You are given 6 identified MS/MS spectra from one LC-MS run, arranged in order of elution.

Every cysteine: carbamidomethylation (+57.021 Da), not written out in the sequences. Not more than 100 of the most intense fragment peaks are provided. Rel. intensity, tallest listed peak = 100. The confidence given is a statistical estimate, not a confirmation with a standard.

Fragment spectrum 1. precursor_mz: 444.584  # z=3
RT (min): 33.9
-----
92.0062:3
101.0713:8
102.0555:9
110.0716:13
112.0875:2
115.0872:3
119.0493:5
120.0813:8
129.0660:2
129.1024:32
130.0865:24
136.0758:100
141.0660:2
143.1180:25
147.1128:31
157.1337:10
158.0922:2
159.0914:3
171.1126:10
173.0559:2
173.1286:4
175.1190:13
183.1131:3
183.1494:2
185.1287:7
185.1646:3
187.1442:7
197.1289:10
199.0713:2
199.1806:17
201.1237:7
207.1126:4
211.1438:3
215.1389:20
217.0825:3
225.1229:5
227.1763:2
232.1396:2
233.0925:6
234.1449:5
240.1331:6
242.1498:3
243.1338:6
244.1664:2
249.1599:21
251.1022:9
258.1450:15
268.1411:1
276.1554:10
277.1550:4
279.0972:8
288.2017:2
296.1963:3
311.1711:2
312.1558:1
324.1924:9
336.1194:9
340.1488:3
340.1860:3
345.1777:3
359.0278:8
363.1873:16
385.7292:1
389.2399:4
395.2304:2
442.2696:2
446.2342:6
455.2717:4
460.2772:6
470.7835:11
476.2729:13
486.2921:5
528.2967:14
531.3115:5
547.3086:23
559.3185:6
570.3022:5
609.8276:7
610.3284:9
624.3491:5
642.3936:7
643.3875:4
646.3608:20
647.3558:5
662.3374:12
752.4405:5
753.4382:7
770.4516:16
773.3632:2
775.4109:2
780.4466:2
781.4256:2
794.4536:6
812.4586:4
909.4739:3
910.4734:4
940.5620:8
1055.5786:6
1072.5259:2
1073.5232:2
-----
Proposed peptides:
1. IYDGIQRPLEK	99%
Explained intensity: 46% | Bond coverage: 10 of 10 | From protein: H(+)-transporting two-sector ATPase (PANT1444_LOCUS12218, A0A7S0HS40) | Order not shown by the fragments: none
Ion assignments:
136.0758: Y immonium
129.1024: y1-H2O
147.1128: y1
130.0865: y1-NH3
249.1599: a2
770.4516: y6
258.1450: y2-H2O
528.2967: y9++
470.7835: y8++
276.1554: y2
336.1194: internal YDG
610.3284: y10++ isotope
102.0555: E immonium
940.5620: y8
101.0713: Q immonium
642.3936: y5
609.8276: y10++
1055.5786: y9
486.2921: y4
752.4405: y6-H2O
389.2399: y3
455.2717: internal GIQR
277.1550: b2
340.1860: internal PLE
112.0875: R-NH3 immonium
442.2696: y7++
385.7292: y6++

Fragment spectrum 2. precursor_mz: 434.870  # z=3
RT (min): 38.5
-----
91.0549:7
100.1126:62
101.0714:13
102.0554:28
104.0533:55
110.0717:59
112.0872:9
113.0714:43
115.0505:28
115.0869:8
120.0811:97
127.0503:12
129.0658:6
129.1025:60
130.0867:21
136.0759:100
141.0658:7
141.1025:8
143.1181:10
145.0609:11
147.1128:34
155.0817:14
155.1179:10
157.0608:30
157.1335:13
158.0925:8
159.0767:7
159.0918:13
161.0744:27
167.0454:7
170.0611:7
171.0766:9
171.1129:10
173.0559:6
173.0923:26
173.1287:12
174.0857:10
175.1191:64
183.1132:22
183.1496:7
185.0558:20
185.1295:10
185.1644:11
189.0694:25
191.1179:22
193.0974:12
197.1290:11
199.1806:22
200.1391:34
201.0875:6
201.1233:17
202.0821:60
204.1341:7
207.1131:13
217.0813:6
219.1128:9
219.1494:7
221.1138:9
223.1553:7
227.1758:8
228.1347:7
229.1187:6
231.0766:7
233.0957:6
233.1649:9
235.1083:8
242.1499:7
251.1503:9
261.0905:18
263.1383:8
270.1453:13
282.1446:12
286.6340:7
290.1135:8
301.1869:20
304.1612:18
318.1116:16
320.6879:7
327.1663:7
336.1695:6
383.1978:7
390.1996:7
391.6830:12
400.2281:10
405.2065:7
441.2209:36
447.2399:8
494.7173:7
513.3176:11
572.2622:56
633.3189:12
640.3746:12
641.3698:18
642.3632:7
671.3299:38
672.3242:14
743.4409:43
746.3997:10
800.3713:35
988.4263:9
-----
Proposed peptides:
1. SNLGMEVMHER	99%
Explained intensity: 31% | Bond coverage: 8 of 10 | From protein: Photosystem II protein D1 (psbA, G9FI60) | Order not shown by the fragments: S1-N2, G4-M5
Ion assignments:
175.1191: y1
202.0821: b2
110.0717: H immonium
572.2622: y4
104.0533: M immonium
671.3299: y5
441.2209: y3
800.3713: y6
102.0554: E immonium
185.0558: b2-NH3
304.1612: y2
318.1116: internal GME
391.6830: y6-H2O++
174.0857: a2
112.0872: R-NH3 immonium
988.4263: y8
221.1138: y3++
158.0925: y1-NH3
286.6340: y4++
494.7173: y8++
327.1663: y5-H2O++
336.1695: y5++

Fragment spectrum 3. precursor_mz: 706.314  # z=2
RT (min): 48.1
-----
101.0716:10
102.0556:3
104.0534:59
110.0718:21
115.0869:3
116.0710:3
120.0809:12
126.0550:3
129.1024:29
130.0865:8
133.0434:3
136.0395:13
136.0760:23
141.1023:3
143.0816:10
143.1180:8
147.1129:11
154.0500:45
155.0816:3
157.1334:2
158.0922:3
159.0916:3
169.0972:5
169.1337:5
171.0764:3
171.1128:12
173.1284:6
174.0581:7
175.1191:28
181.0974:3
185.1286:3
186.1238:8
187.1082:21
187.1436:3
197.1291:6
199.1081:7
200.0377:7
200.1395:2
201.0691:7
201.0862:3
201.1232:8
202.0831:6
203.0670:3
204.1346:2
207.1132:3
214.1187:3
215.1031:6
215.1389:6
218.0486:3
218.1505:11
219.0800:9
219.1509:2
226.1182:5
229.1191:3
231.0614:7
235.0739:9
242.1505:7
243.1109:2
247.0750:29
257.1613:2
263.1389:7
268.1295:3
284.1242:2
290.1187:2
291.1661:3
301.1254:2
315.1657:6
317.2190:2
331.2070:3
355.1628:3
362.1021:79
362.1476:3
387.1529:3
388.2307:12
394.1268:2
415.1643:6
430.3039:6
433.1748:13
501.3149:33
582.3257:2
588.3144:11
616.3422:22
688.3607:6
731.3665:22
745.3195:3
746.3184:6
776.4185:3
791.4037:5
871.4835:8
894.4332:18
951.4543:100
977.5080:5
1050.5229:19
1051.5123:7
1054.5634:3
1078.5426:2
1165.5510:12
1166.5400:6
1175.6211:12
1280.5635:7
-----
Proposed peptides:
1. MDDVGYDDIGGVR	99%
Explained intensity: 54% | Bond coverage: 10 of 12 | Order not shown by the fragments: M1-D2, G11-V12
Ion assignments:
951.4543: y9
362.1021: b3
104.0534: M immonium
501.3149: y5
247.0750: b2
175.1191: y1
136.0760: Y immonium
731.3665: y7
616.3422: y6
187.1082: internal DV-CO
1050.5229: y10
894.4332: y8
1165.5510: y11
171.1128: internal IG
388.2307: y4
219.0800: a2
143.1180: internal IG-CO
201.1232: internal DI-CO
231.0614: internal DD
215.1031: internal DV
158.0922: y1-NH3
229.1191: internal DI
203.0670: internal DD-CO
387.1529: internal DDVG
331.2070: y3
214.1187: internal GGV
394.1268: internal YDD
257.1613: y2-NH3

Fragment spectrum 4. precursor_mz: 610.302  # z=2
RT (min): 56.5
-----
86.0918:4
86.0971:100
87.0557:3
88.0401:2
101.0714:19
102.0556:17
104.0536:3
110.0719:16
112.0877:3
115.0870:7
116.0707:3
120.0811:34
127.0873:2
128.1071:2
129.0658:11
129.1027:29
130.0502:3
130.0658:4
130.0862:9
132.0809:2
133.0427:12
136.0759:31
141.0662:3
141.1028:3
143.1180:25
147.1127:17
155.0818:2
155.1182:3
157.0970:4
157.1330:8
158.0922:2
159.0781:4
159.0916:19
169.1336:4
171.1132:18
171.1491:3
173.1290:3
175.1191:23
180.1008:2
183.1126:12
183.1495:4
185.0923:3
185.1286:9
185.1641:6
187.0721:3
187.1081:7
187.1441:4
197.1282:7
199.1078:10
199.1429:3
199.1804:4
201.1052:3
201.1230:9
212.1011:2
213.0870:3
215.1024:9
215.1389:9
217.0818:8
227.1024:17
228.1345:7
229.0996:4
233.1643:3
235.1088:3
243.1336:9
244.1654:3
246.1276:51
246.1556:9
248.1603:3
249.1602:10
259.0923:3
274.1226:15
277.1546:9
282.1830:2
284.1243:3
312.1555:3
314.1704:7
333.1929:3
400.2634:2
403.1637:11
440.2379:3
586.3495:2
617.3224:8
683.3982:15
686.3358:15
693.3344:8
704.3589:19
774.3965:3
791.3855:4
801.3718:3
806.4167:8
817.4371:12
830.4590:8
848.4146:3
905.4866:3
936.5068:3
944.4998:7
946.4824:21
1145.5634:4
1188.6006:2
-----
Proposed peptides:
1. CLELSLEEAR	99%
Explained intensity: 35% | Bond coverage: 6 of 9 | From protein: Clp protease ATP binding subunit (clpC, G9FI96) | Order not shown by the fragments: C1-L2, L6-E8
Ion assignments:
86.0971: L/I immonium
246.1276: a2
175.1191: y1
946.4824: y8
704.3589: y6
102.0556: E immonium
686.3358: y6-H2O
274.1226: b2
133.0427: a1
817.4371: y7
403.1637: b3
246.1556: y2
617.3224: y5
112.0877: R-NH3 immonium
158.0922: y1-NH3

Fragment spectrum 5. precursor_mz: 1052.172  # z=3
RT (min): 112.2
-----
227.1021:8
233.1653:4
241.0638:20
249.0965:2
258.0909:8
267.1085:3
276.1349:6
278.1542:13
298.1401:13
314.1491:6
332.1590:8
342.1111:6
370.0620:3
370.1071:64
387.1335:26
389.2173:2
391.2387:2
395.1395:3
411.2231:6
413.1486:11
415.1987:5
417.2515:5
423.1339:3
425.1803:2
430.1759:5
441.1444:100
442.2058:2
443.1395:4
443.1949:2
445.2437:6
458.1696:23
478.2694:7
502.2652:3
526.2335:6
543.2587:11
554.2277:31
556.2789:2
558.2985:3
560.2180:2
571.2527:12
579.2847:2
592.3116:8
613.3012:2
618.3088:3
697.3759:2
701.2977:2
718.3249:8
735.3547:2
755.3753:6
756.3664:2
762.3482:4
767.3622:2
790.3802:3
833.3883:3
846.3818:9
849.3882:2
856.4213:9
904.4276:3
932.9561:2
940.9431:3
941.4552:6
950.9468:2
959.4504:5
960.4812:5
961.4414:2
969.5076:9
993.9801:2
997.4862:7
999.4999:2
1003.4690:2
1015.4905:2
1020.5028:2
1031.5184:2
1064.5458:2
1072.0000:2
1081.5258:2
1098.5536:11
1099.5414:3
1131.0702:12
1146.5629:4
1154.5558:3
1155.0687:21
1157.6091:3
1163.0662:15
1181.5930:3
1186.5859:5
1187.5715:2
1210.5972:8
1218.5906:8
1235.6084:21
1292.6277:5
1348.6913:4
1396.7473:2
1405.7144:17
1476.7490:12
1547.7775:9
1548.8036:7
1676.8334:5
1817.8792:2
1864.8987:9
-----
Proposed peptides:
1. CPEALFQPSFLGMEAAGIHELTYNSIMK	99%
Explained intensity: 45% | Bond coverage: 21 of 27 | From protein: Actin (PANT1444_LOCUS18605, A0A6T7U5C1) | Order not shown by the fragments: C1-P2, P8-L11, G12-M13, M27-K28
Ion assignments:
387.1335: b3
458.1696: b4
1155.0687: y21++
1235.6084: y10
1405.7144: y12
278.1542: y2
298.1401: internal PEA
571.2527: b5
1476.7490: y13
1098.5536: y9
543.2587: a5
969.5076: y8
1864.8987: y17
846.3818: b7
856.4213: y7
1547.7775: y14
718.3249: b6
332.1590: internal PSF
592.3116: y5
1210.5972: y22-NH3++
1218.5906: y10-NH3
258.0909: b2
478.2694: y4
755.3753: y6
314.1491: internal PSF-H2O
411.2231: internal PEAL
445.2437: internal PSFL
1676.8334: y15
430.1759: a4
1292.6277: y23++
1348.6913: y11
1146.5629: y21-NH3++
502.2652: internal PSFLG
618.3088: y10++
1081.5258: y9-NH3
932.9561: y17++
391.2387: y3
389.2173: internal LFQ

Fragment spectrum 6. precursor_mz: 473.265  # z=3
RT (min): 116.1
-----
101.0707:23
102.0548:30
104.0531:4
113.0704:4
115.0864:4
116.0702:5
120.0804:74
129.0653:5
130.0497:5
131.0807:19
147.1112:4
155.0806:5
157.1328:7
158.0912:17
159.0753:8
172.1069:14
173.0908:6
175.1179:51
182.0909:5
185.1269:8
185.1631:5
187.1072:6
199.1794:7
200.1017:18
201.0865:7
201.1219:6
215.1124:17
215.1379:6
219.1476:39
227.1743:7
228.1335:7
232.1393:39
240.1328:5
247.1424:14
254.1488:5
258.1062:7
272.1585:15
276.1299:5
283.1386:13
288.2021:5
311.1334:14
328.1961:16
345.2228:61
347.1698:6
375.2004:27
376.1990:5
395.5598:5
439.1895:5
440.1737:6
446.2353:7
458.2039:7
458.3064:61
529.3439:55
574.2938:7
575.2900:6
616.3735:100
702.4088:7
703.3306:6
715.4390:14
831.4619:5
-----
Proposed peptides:
1. FVQAGAEVSALLGR	99%
Explained intensity: 85% | Bond coverage: 11 of 13 | From protein: ATP synthase subunit beta (atpB, G9FI98) | Order not shown by the fragments: F1-V2, G5-A6
Ion assignments:
616.3735: y6
120.0804: F immonium
458.3064: y4
345.2228: y3
529.3439: y5
175.1179: y1
232.1393: y2
219.1476: a2
102.0548: E immonium
375.2004: b3
101.0707: Q immonium
131.0807: internal SA-CO
200.1017: internal QA
215.1124: y2-NH3
158.0912: y1-NH3
328.1961: y3-NH3
272.1585: internal SAL
715.4390: y7
247.1424: b2
172.1069: internal QA-CO
159.0753: internal SA
185.1269: internal AL
199.1794: internal LL-CO
227.1743: internal LL
228.1335: internal VQ
201.0865: internal AE
157.1328: internal AL-CO
446.2353: b4
574.2938: b6
258.1062: internal GAE
187.1072: internal VS
173.0908: internal AE-CO
703.3306: b7
129.0653: internal AG
254.1488: internal SAL-H2O

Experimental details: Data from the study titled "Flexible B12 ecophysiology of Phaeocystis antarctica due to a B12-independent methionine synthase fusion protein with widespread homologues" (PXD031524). The analysed material came from Phaeocystis antarctica. Tryptic digests of culture proteins; trap and C18 reverse-phase nano-LC (140 min gradient) on a Q Exactive Orbitrap, data-dependent top-10 MS2, label-free. Digestion of the proteins employed trypsin. Note that the instrument was Q Exactive.